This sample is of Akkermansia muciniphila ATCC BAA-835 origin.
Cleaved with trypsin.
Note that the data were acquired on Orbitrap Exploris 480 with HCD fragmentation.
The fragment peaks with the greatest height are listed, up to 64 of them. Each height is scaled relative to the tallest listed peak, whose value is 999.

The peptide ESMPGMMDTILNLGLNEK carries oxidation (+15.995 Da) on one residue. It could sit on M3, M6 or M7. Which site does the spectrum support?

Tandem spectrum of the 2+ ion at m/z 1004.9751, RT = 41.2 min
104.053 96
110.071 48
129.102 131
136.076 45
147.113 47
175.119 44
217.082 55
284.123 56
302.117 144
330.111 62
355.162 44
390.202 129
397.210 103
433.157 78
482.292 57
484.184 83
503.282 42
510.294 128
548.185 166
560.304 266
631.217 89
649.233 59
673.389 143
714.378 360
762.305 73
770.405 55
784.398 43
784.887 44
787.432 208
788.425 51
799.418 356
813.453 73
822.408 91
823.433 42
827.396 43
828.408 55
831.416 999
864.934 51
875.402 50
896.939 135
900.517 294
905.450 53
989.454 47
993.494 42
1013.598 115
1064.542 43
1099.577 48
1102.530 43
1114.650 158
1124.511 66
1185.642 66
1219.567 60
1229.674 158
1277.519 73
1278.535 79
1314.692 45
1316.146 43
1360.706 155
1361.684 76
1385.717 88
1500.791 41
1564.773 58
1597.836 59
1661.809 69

Modification at M6 explains b6 at 649.233 and y12 at 1360.706; modification at M7 does not. Ion(s) y15++ at 831.416 and y14 at 1564.773: match for M6, no match for M3. The modification is placed on M6, which gives ESMPGM[+15.9949]MDTILNLGLNEK.

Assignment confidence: 99%
Fragment annotation:
| m/z | ion |
|---|---|
| 104.053 | immonium M |
| 129.102 | y1-H2O |
| 147.113 | y1 |
| 217.082 | b2 |
| 302.117 | int(PGM[+15.9949]) |
| 330.111 | b3-H2O |
| 390.202 | y3 |
| 433.157 | int(MPGM[+15.9949]) |
| 484.184 | b5-H2O |
| 503.282 | y4 |
| 548.185 | int(PGM[+15.9949]MD) |
| 560.304 | y5 |
| 631.217 | b6-H2O |
| 649.233 | b6 |
| 673.389 | y6 |
| 770.405 | y7-NH3 |
| 787.432 | y7 |
| 799.418 | y15-CH4SO++ |
| 822.408 | y15-H2O++ |
| 831.416 | y15++ |
| 864.934 | y16-CH4SO++ |
| 896.939 | y16++ |
| 900.517 | y8 |
| 1013.598 | y9 |
| 1114.650 | y10 |
| 1229.674 | y11 |
| 1360.706 | y12 |
| 1564.773 | y14 |
| 1597.836 | y15-CH4SO |